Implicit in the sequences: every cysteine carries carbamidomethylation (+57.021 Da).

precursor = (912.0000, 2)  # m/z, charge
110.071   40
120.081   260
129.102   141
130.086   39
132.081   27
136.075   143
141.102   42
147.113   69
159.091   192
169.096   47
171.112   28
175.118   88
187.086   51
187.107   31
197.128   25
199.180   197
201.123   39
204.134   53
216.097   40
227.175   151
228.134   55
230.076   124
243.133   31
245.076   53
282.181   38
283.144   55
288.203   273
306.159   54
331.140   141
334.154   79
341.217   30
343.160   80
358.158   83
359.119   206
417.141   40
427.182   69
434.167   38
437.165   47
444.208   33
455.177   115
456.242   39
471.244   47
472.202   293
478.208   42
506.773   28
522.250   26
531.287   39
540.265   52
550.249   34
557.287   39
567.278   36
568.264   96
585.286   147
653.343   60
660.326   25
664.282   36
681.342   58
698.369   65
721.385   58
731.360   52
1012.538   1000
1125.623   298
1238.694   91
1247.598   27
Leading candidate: ILNDEILPALAEQDIR
Assignment confidence: firm
Modified residues: none | Elemental formula: C80H135N21O27 | Explained intensity: 62% | Cleavages seen: 11 of 15 | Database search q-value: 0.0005 | Stretches of unproven order: P8-L10, Q13-D14
Fragment matches:
y(1) 175.118
y(2) 288.203
y(4) 531.287
y(5) 660.326
y(6) 731.360
y(9) 1012.538
y(9) 2+ 506.773
y(10) 1125.623
b(2) 227.175
b(3) 341.217
b(4) 456.242
b(5) 585.286
b(6) 698.369
b(5)-H2O 567.278
b(5)-NH3 568.264
b(6)-NH3 681.342
a(2) 199.180
a(5) 557.287
int(PA-CO) 141.102
int(PA) 169.096
int(LN) 228.134
int(ND) 230.076
int(EI) 243.133
int(DE) 245.076
int(LPA) 282.181
int(LND) 343.160
int(DEI) 358.158
int(NDE) 359.119
int(DEIL) 471.244
int(LNDE) 472.202

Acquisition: The proteins had been digested by trypsin. Mass spectrometer: Q Exactive. Where isotope peaks gave a fragment's charge, it was converted to its singly charged m/z.